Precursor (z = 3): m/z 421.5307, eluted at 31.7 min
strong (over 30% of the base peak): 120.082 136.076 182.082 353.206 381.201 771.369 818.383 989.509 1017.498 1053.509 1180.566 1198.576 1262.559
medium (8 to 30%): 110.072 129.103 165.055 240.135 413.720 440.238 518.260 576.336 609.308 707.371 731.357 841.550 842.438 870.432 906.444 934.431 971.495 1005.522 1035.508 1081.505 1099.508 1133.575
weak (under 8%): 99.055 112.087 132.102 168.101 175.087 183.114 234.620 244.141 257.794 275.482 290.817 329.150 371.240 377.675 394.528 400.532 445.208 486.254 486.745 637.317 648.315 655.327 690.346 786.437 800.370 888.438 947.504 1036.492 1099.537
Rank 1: RSHSM[Oxidation]RYFY
Reliability: 99%
Mods: oxidation on M5
Cleavages seen: 7 of 8
Source protein: Putative HLA class I histocompatibility antigen, alpha chain H (HLA-H, P01893)
Measured neutral mass: 1261.570 Da
Marked peaks: y1 = 182.082 | y2 = 329.150 | y4 = 648.315 | b2 = 244.141 | b3 = 381.201 | b4++ = 234.620 | b6 = 771.369 | b7 = 934.431 | b8 = 1081.505 | y5-CH4SO = 731.357 | y6-CH4SO = 818.383 | b6-CH4SO = 707.371 | b6-NH3++ = 377.675 | b7-CH4SO = 870.432 | b8-CH4SO = 1017.498 | a3 = 353.206 | a7 = 906.444 | a8 = 1053.509 | imm H = 110.072 | imm R-NH3 = 112.087 | imm F = 120.082 | imm Y = 136.076

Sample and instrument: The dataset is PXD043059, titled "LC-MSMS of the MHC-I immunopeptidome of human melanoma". Organism(s): Homo sapiens. Sample conditions: extract: MHC class I immunoprecipitated peptides. Enzyme field: none; sample not digested. For these measurements the instrument was orbitrap.